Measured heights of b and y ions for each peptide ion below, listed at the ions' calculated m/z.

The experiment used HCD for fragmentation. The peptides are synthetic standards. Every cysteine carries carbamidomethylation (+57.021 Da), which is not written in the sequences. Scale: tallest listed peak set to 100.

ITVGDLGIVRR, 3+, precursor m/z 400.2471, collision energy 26
175.12 3 y1
215.14 10 b2
357.24 22 y6^2+
414.76 2 y7^2+
443.27 28 y8^2+
492.80 100 y9^2+
543.32 95 y10^2+
600.39 1 y5
868.51 2 b9

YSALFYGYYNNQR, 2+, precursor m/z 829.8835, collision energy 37
175.12 20 y1
251.10 18 b2
303.18 7 y2
322.14 28 b3
417.22 10 y3
435.22 5 b4
531.26 11 y4
694.33 25 y5
857.39 20 y6
914.41 100 y7
1077.47 98 y8
1224.54 72 y9
1337.63 13 y10
1408.66 8 y11
1495.70 4 y12

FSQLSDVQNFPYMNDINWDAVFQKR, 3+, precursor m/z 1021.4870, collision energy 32
175.12 49 y1
235.11 17 b2
303.21 14 y2
363.17 47 b3
431.27 22 y3
476.25 20 b4
525.28 6 y8^2+
563.28 7 b5
578.34 62 y4
677.41 23 y5
678.31 10 b6
696.36 7 y11^2+
748.45 81 y6
753.38 10 y12^2+
777.38 16 b7
818.90 16 y13^2+
863.47 56 y7
900.43 7 y14^2+
905.44 8 b8
948.96 100 y15^2+
1019.48 9 b9
1022.49 31 y16^2+
1049.55 47 y8
1079.51 9 y17^2+
1163.60 81 y9
1193.08 10 y19^2+
1276.68 43 y10
1294.11 13 y21^2+
1350.65 12 y22^2+
1391.71 20 y11
1505.75 33 y12
1636.79 17 y13
1799.85 9 y14
1896.91 39 y15

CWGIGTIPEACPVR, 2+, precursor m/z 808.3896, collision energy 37
175.12 24 y1
347.12 34 b2
371.24 14 y3
404.14 79 b3
414.71 3 y7^2+
517.22 5 b4
531.27 6 y4
602.31 26 y5
731.35 2 y6
828.40 100 y7
941.49 17 y8
1042.54 15 y9
1099.56 87 y10
1212.64 11 y11
1269.66 42 y12

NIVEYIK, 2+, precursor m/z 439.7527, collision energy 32
147.11 35 y1
228.13 22 b2
260.20 36 y2
326.19 4 y5^2+
327.20 4 b3
423.26 32 y3
456.25 1 b4
552.30 47 y4
651.37 100 y5
764.46 6 y6

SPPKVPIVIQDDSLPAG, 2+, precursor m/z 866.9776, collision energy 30
185.09 4 b2
244.13 100 y3
357.21 4 y4
410.24 3 b4
466.30 2 b9^2+
509.31 14 b5
530.33 2 b10^2+
587.85 3 b11^2+
645.36 4 b12^2+
688.87 9 b13^2+
719.45 5 b7
745.42 2 b14^2+
818.51 9 b8
931.60 9 b9
1059.66 4 b10
1174.68 2 b11
1289.71 3 b12
1376.74 5 b13
1489.83 27 b14

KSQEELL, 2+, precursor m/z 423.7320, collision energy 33
132.10 100 y1
216.13 9 b2
237.12 2 b4^2+
245.19 17 y2
301.64 2 b5^2+
344.19 10 b3
473.24 22 b4
602.28 64 b5
715.36 33 b6

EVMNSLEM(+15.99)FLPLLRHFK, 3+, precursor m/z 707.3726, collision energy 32
147.11 16 y1
229.12 50 b2
294.18 28 y2
360.16 5 b3
407.26 6 y6^2+
431.24 8 y3
455.78 24 y7^2+
512.33 5 y8^2+
585.86 6 y9^2+
587.34 14 y4
659.38 20 y10^2+
700.43 9 y5
723.90 33 y11^2+
780.44 31 y12^2+
813.51 4 y6
823.96 45 y13^2+
880.98 60 y14^2+
910.56 100 y7
946.50 52 y15^2+
1023.65 13 y8
1170.71 8 y9
1317.75 4 y10

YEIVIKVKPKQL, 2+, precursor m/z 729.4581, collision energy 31
260.16 15 y2
293.11 100 b2
388.26 4 y3
406.20 74 b3
477.33 8 y8^2+
485.31 41 y4
505.27 45 b4
526.86 17 y9^2+
583.41 39 y10^2+
599.88 10 b10^2+
613.40 21 y5
618.35 10 b5
647.93 5 y11^2+
663.91 18 b11^2+
712.47 18 y6
840.57 40 y7
845.51 22 b7
953.65 53 y8
973.61 10 b8
1052.72 23 y9
1165.80 12 y10
1198.76 5 b10

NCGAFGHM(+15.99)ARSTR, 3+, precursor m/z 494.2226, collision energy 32
175.12 9 y1
275.08 36 b2
332.10 11 b3
363.20 2 y3
369.19 5 y6^2+
403.14 5 b4
437.72 12 y7^2+
466.23 57 y8^2+
539.76 52 y9^2+
575.28 34 y10^2+
603.79 100 y11^2+
683.81 12 y12^2+

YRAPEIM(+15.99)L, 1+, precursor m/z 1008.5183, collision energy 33
279.14 10 y2
320.17 67 b2
391.21 75 b3
392.22 9 y3
617.30 100 b5
618.32 35 y5
689.35 15 y6
730.39 26 b6
877.42 20 b7

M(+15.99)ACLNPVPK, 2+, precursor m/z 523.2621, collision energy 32
147.11 10 y1
219.08 13 b2
244.17 100 y2
343.23 1 y3
379.11 17 b3
414.23 5 y7^2+
440.29 19 y4
492.19 5 b4
554.33 11 y5
606.24 23 b5
667.41 14 y6
703.29 4 b6
802.36 4 b7
827.44 33 y7
898.48 11 y8